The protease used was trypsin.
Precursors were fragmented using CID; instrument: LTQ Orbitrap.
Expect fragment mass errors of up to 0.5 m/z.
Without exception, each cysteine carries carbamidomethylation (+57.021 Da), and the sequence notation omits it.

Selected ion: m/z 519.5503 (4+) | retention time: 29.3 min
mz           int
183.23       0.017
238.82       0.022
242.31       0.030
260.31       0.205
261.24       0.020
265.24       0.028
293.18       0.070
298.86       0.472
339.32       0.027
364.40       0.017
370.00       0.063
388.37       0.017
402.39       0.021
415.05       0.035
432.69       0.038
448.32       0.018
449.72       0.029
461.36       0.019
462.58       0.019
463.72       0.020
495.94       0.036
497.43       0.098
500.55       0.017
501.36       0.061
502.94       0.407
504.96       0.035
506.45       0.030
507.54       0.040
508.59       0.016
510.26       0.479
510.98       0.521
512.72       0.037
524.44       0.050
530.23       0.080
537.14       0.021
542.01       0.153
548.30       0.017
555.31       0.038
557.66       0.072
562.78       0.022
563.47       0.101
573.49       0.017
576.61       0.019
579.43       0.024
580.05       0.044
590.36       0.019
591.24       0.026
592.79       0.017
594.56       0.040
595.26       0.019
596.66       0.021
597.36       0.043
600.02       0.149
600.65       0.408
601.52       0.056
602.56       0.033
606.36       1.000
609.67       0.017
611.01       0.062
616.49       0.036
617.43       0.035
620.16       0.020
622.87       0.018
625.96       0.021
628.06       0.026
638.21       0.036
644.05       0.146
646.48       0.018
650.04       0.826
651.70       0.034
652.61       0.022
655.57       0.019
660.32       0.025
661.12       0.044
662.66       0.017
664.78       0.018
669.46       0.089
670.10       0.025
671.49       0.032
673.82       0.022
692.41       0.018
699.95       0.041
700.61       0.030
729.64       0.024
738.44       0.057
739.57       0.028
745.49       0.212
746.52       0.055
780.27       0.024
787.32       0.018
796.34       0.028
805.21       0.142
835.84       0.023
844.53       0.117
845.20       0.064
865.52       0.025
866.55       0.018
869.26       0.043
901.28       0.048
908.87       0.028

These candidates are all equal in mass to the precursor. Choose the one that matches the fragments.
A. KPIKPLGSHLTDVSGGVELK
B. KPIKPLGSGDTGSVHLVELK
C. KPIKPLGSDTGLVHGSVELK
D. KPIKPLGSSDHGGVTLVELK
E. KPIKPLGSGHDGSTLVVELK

B = KPIKPLGSGDTGSVHLVELK. Matching b and y ions: 22 for A, 29 for B, 20 for C, 22 for D and 24 for E.

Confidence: 0.99
Marked peaks: 260.31 is y2; 497.43 is b10(2+); 530.23 is b16(3+); 542.01 is y10(2+); 606.36 is b18(3+); 650.04 is y19(3+); 669.46 is b14(2+); 738.44 is y6; 739.57 is y6 M+1; 805.21 is y16(2+)